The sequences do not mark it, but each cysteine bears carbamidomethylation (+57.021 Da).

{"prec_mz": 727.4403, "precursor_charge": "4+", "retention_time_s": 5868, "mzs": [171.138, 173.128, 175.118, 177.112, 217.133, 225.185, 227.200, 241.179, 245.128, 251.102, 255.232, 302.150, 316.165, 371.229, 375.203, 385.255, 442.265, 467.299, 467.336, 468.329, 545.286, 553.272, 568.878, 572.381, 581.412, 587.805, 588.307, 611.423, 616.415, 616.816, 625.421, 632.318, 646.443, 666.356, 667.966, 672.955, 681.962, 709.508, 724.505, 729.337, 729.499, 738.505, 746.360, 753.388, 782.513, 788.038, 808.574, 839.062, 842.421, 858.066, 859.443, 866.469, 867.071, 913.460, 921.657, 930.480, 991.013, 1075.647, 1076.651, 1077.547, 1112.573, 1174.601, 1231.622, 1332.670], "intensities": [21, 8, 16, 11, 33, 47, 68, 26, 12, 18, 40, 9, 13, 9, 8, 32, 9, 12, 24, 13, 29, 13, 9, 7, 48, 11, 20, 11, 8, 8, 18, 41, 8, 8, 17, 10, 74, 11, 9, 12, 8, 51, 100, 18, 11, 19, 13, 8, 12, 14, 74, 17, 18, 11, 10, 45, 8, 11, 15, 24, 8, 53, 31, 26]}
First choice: RVVLLKVLASGLLLVTGPFALNSCPLR, probability 99%
Modifications: only the fixed ones
Molecular formula: C134H232N36O33S
Calculated monoisotopic mass: 2905.7303 Da
Explained intensity: 65%
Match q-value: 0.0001
Source protein: Large ribosomal subunit protein eL6 (RpL6, Q9V9W3)
Taxon: Drosophila melanogaster
Neutral mass: 2905.732 Da
Stretches of unproven order: R1-L4, A9-G11, P25-L26
Ion assignments: 175.118 (y1), 217.133 (int(PF-CO)), 245.128 (int(PF)), 302.150 (int(GPF)), 316.165 (int(PFA)), 371.229 (int(VLAS)), 385.255 (y3), 468.329 (b4), 545.286 (y4), 568.878 (b11^2), 581.412 (b5), 587.805 (y10^2), 616.415 (b12-H2O^2), 625.421 (b12^2), 632.318 (y5), 672.955 (b13-H2O^2), 681.962 (b13^2), 709.508 (b6), 729.337 (y6-NH3), 729.499 (b14-H2O^2), 738.505 (b14^2), 746.360 (y6), 788.038 (b15^2), 808.574 (b7), 842.421 (y7-NH3), 858.066 (b17-H2O^2), 859.443 (y7), 867.071 (b17^2), 913.460 (y8-NH3), 921.657 (b8), 930.480 (y8), 1077.547 (y9), 1174.601 (y10), 1231.622 (y11), 1332.670 (y12)

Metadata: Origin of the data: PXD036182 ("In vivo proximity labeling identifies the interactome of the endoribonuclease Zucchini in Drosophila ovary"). Derived from Drosophila melanogaster. Sample details: material: ovary; genotype: transgenic Zucchini-TurboID; treatment: bait: Zucchini-TurboID; extract: streptavidin-enriched biotinylated peptides. Enzyme used for proteolysis: trypsin. How were the spectra acquired? On Orbitrap Eclipse, using HCD.